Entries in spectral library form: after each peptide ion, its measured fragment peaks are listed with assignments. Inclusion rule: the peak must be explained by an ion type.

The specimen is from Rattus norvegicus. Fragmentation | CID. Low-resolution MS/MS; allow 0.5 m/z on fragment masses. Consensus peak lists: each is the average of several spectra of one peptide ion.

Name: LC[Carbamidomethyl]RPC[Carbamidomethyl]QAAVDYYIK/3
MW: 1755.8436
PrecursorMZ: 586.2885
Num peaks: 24
274.1 4 b2
408.2 26 b6 2+
422.9 9 y3
443.9 69 b7 2+
470.6 13 b8-NH3 2+ or b8-H2O 2+
479.4 100 b8 2+
529.0 29 b9 2+
577.6 14 b10-NH3 2+ or b10-H2O 2+
664.5 10 y11 2+
687.1 6 b5
701.3 27 y5
702.3 12 y5 isotope
742.3 27 y12 2+
749.4 6 b12 2+
800.3 43 y6
801.3 19 y6 isotope
805.7 5 b13 2+
822.6 22 y13 2+
871.3 35 y7
872.4 14 y7 isotope
886.3 7 b7
942.3 16 y8
943.3 9 y8 isotope
957.4 4 b8
P(correct): 99%

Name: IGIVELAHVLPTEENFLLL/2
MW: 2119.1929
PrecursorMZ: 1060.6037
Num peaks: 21
882.2 30 b16 2+
929.4 8 b17-H2O 2+
932.5 11 b9
933.5 5 b9 isotope
938.7 52 b17 2+
978.4 3 y8
986.4 20 b18-NH3 2+ or b18-H2O 2+
995.2 62 b18 2+ or y18-H2O 2+
1045.5 100 b10
1046.6 47 b10 isotope
1188.5 4 y10
1189.5 2 y10 isotope
1243.6 2 b12
1372.6 7 b13
1373.6 5 b13 isotope
1501.7 5 b14
1502.7 4 b14 isotope
1615.6 3 b15
1616.7 2 b15 isotope
1762.8 3 b16
1763.9 3 b16 isotope
P(correct): 99%